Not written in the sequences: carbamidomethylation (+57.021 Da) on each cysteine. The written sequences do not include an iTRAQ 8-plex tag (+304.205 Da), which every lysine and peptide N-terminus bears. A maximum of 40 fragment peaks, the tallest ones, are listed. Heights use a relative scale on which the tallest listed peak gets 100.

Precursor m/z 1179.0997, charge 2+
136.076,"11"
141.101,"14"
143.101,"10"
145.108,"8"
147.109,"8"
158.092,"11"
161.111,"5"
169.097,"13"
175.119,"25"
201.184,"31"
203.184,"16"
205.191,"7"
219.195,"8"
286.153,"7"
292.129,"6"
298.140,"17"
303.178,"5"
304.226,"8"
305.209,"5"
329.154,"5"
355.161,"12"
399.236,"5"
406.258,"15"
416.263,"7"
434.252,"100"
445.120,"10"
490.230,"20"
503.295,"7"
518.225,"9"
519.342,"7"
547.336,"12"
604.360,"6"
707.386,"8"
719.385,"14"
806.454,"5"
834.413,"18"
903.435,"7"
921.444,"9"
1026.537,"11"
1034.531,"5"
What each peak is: 175.119 (y1), 303.178 (y3), 416.263 (y4), 503.295 (y5), 707.386 (y7), 806.454 (y8), 1026.537 (y10), 434.252 (b1), 547.336 (b2), 604.360 (b3), 719.385 (b4), 834.413 (b5), 921.444 (b6), 1034.531 (b7), 158.092 (y1-NH3), 286.153 (y3-NH3), 399.236 (y4-NH3), 903.435 (b6-H2O), 406.258 (a1), 519.342 (a2), 141.101 (internal PA-CO), 169.097 (internal PA), 292.129 (internal GFS), 298.140 (internal PAE), 355.161 (internal PAEG), 518.225 (internal PAEGY), 136.076 (imm(Y)), 305.209 (cleaved tag)
Match: ELGDDSLPAEGYVGFSLGAR (confident)
Mods: only the fixed ones; Elemental formula: C97[13C]7H161N26[15N]O35; Calculated mass: 2356.1854 Da; Intensity explained: 73%; Bonds covered: 14 of 19; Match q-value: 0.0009; Observed mass: 2356.185 Da; Order not shown by the fragments: P8-E10, G11-Y12, G14-F15, G18-A19

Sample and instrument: The specimen is from Rattus rattus. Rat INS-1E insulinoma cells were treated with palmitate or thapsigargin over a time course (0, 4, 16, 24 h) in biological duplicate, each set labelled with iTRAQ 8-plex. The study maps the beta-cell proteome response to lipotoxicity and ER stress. Sample conditions: material: INS-1E insulinoma cells; strain: INS-1E. Proteins were digested with trypsin. How were the spectra acquired? On LTQ Orbitrap Velos, using HCD.